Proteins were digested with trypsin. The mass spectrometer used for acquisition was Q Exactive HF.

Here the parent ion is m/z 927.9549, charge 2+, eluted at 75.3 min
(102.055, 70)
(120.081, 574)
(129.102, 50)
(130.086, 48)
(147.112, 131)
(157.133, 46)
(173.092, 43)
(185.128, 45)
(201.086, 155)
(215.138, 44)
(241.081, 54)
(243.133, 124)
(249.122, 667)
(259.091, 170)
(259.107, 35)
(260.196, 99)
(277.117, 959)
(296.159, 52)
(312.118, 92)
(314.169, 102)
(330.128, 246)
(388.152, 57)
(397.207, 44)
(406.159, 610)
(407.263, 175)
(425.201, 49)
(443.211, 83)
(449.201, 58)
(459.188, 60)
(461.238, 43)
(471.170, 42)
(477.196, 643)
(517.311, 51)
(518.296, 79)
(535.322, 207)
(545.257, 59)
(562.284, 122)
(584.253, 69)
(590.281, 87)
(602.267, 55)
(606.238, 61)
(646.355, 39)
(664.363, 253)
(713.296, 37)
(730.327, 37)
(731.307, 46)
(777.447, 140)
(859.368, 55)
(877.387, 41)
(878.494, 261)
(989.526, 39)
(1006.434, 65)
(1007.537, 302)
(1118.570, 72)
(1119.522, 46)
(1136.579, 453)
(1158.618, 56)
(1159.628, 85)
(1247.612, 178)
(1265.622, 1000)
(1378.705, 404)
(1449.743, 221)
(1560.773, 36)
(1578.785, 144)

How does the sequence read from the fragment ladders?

The uncharged mass of the precursor at m/z 927.9549 (2+) is 1853.895 Da.

y series, reading in from the C-terminus, initial value water plus a proton (19.018):
y1 147.112: +128.094 = K
y2 260.196: +113.084 = L/I
y3 407.263: +147.067 = F
y4 535.322: +128.059 = Q
y5 664.363: +129.041 = E
y6 777.447: +113.084 = L/I
y7 878.494: +101.047 = T
y8 1007.537: +129.043 = E
y9 1136.579: +129.042 = E
y10 1265.622: +129.043 = E
y11 1378.705: +113.083 = L/I
y12 1449.743: +71.038 = A
y13 1578.785: +129.042 = E
Gap from the last y ion to MH+: 276.12 = a gap that fits E + F (order open)

b-ion ladder, read starting at the N-terminus, from a single proton (1.007):
b2 277.117: +276.110 = a gap that fits E + F (order open)
b3 406.159: +129.042 = E
b4 477.196: +71.037 = A
b5 590.281: +113.085 = L/I

Combined: <276.110>EALEEETLEQFLK. These steps give only the mass of each gap. I and L are not distinguished.

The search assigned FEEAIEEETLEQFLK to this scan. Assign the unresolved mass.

276.110 Da is FE, whose residues add up to 276.111.
Calculated mass 1853.893 Da; observed 1853.895 Da.

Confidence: secure
Peak annotations: immonium E 102.055; immonium F 120.081; y1-H2O 129.102; y1-NH3 130.086; y1 147.112; int AI-CO 157.133; int EA-CO 173.092; int AI 185.128; int EA 201.086; int TL 215.138; int EE-H2O 241.081; int IE 243.133; a2 249.122; int EE 259.091; b2-H2O 259.107; y2 260.196; b2 277.117; int EAI-H2O 296.159; int EEA-H2O 312.118; int EAI 314.169; int EEA 330.128; b3-H2O 388.152; b3 406.159; y3 407.263; int EEAI 443.211; a4 449.201; b4-H2O 459.188; b4 477.196; y4-H2O 517.311; y4-NH3 518.296; y4 535.322; a5 562.284; b5 590.281; y5-H2O 646.355; y5 664.363; y6 777.447; y7 878.494; y8-H2O 989.526; y8 1007.537; y9-H2O 1118.570; y9 1136.579; y10-H2O 1247.612; y10 1265.622; y11 1378.705; y12 1449.743; y13-H2O 1560.773; y13 1578.785